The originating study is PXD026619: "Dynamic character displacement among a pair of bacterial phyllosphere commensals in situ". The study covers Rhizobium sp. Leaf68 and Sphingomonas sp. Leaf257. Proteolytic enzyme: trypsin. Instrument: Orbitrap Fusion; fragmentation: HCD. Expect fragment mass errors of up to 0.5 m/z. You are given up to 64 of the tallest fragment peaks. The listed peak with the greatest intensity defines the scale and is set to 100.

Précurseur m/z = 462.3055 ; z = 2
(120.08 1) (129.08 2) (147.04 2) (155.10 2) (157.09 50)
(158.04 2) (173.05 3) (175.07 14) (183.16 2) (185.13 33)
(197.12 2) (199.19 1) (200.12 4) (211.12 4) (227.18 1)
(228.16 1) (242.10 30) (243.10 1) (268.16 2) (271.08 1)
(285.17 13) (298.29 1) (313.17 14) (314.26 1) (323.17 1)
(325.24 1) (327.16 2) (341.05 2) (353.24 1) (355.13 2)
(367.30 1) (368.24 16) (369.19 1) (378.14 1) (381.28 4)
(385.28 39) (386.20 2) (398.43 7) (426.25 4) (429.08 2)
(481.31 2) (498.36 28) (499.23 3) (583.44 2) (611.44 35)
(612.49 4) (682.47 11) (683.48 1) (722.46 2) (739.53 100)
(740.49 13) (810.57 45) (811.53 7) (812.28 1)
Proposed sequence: IAGALIPLR 0.99
Elemental formula: C43H78N12O10
Monoisotopic mass: 922.5964 Da
Error: +0.1 ppm
Matched intensity: 87%
Protein match: Do family serine endopeptidase (N4G62_08630, A0ABU5LQ70)
Residues: 499-507
Neutral mass: 922.596 Da
Fragment ions:
a2: 157.09
y1: 175.07
b2: 185.13
b3: 242.10
a4: 285.17
b4: 313.17
y3-NH3: 368.24
y3-NH3 M+1: 369.19
y3: 385.28
y3 M+1: 386.20
b5: 426.25
y4: 498.36
y4 M+1: 499.23
y5: 611.44
y5 M+1: 612.49
y6: 682.47
y6 M+1: 683.48
y7: 739.53
y7 M+1: 740.49
y8: 810.57
y8 M+1: 811.53